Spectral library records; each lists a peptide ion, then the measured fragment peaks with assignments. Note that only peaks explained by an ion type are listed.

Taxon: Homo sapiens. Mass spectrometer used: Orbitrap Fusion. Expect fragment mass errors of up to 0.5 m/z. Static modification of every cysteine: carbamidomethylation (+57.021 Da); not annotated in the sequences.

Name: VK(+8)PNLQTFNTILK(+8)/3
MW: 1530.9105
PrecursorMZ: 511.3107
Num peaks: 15
137.11 100 y1-H2O
155.09 17 y1
219.08 8 b2-NH3
236.15 7 b2
268.18 20 y2
363.16 9 y6-H2O^2 or y3-H2O
381.24 7 y3
482.31 7 y4
596.36 16 y5
597.33 5 y5 M+1
688.41 3 b6
743.48 13 y6
744.41 5 y6 M+1
844.51 19 y7
845.46 7 y7 M+1
Assignment confidence: almost certain, 99%

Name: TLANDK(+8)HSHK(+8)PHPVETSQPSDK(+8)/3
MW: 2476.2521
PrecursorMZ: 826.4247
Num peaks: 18
187.15 80 a2
215.14 34 b2
454.11 53 y4
692.21 100 b12^2
733.76 29 y13^2
770.36 60 y7
788.21 15 b7
820.66 51 prec-H2O^3
899.35 30 y8
981.90 42 y17^2
1012.65 99 b18^2 or b9
1039.58 16 y18^2
1095.51 78 y10
1132.10 95 y20^2
1148.62 21 b10
1162.14 50 b21^2
1232.45 14 y11
1382.81 16 b12
Assignment confidence: almost certain, 99%

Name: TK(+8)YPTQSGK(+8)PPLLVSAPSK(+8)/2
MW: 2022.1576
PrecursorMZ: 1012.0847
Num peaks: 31
238.14 27 b2
242.10 12 y2
339.19 71 y3
383.22 14 b3-H2O
401.26 28 b3
410.33 14 y4
497.26 21 y5
498.29 9 b4
581.30 10 b5-H2O
582.27 17 b5-NH3
596.36 13 y6
709.40 11 y7 or b6-H2O
796.47 9 b7-H2O
812.20 89 y16^2
814.41 10 b7
871.47 11 b8
893.69 54 y17^2
979.50 15 a9
1003.32 18 prec-H2O^2
1007.53 26 b9
1016.63 100 y10
1017.62 32 y10 M+1
1152.70 10 y11
1209.76 19 y12
1296.79 27 y13
1297.81 16 y13 M+1
1525.81 10 y15
1622.89 24 y16
1623.87 20 y16 M+1
1684.90 12 b16
1685.90 11 b16 M+1
Assignment confidence: almost certain, 99%

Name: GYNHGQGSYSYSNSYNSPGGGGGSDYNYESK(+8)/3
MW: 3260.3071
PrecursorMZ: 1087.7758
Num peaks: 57
242.20 40 y2
353.20 16 y3-H2O
371.21 14 y3
444.23 9 a4
472.23 10 b4
529.30 11 b5
534.31 19 y4
648.32 23 y5
649.30 10 y5 M+1
657.38 23 b6
658.31 8 b6 M+1
698.32 42 y14^2
714.35 9 b7
742.04 13 y15^2
751.85 14 b14^2
783.34 13 b8-H2O
801.43 16 b8
802.45 8 b8 M+1
811.43 34 y6
812.41 14 y6 M+1
926.39 16 y7
927.36 8 y7 M+1
936.39 7 a9
946.39 16 b9-H2O
964.46 22 b9
965.46 9 b9 M+1
1013.48 14 y8
1033.45 21 b10-H2O
1051.47 21 b10
1070.45 19 y9
1071.51 10 y9 M+1
1127.51 19 y10
1128.49 17 y10 M+1
1184.52 21 y11
1185.53 16 y11 M+1
1196.50 19 b11-H2O
1214.51 19 b11
1215.51 16 b11 M+1
1241.49 38 y12
1242.49 22 y12 M+1
1283.48 10 b12-H2O
1298.56 39 y13
1299.53 25 y13 M+1
1301.55 21 b12
1302.53 16 b12 M+1
1377.57 10 y14-H2O
1378.59 13 y14-NH3
1395.59 100 y14
1396.56 73 y14 M+1
1415.55 13 b13
1416.56 9 b13 M+1
1482.60 17 y15
1483.56 16 y15 M+1
1502.54 9 b14
1503.57 8 b14 M+1
1596.62 8 y16
1597.54 9 y16 M+1
Assignment confidence: almost certain, 99%

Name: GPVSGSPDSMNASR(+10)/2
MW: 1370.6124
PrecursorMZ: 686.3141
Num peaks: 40
127.10 49 a2
137.11 7 b2-H2O
155.00 81 b2
185.13 12 y1
226.12 17 a3
236.12 7 b3-H2O
254.08 14 b3
272.12 6 y2
313.15 7 a4
323.16 7 b4-H2O
325.14 4 y3-H2O
341.18 11 b4
343.13 6 y3
370.17 4 a5
380.18 4 b5-H2O
398.17 4 b5
439.24 5 y4-H2O
444.29 10 y8^2
457.25 9 y4
458.16 3 y4 M+1
467.26 7 b6-H2O
485.23 4 b6
588.27 6 y5
675.28 45 y6
676.34 11 y6 M+1
773.24 3 y7-NH3
790.38 8 y7
869.37 6 y8-H2O
887.36 80 y8
888.31 32 y8 M+1
956.38 4 y9-H2O
974.34 23 y9
975.30 9 y9 M+1
1031.39 51 y10
1032.38 22 y10 M+1
1100.43 16 b12
1118.39 100 y11
1119.38 52 y11 M+1
1217.47 20 y12
1218.49 11 y12 M+1
Assignment confidence: almost certain, 99%